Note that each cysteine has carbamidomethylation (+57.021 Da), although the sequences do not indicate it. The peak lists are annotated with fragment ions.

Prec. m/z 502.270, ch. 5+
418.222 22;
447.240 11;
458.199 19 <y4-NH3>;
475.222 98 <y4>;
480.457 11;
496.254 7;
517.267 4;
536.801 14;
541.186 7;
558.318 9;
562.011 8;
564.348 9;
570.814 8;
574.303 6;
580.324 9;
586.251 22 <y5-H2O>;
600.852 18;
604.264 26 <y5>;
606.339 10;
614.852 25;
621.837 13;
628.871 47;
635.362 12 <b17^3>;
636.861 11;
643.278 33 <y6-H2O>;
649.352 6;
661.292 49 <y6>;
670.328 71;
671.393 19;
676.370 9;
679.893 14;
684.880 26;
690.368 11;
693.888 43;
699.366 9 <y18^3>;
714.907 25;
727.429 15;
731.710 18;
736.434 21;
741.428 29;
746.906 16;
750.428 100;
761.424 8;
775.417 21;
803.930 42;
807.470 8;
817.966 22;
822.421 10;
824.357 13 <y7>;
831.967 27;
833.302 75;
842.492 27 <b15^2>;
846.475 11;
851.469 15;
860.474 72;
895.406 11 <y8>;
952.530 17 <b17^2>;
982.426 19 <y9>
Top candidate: AILNLSLRHKEHISAYGEGNER
Match confidence: probable, 90%
Modified residues: none
Chemical formula: C108H175N35O34
Monoisotopic mass: 2506.3041 Da
Explained intensity: 26%
Bond coverage: 7 of 21
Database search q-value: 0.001
Order not shown by the fragments: A1-N4, L5-I13, G19-R22

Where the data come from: The sample analysed here came from Arabidopsis thaliana. Sample details: strain: Col-0; time: 2.5 weeks growth; medium: soil, 16 hour photoperiod. Protease for the digest: trypsin. MS/MS acquired on Q Exactive.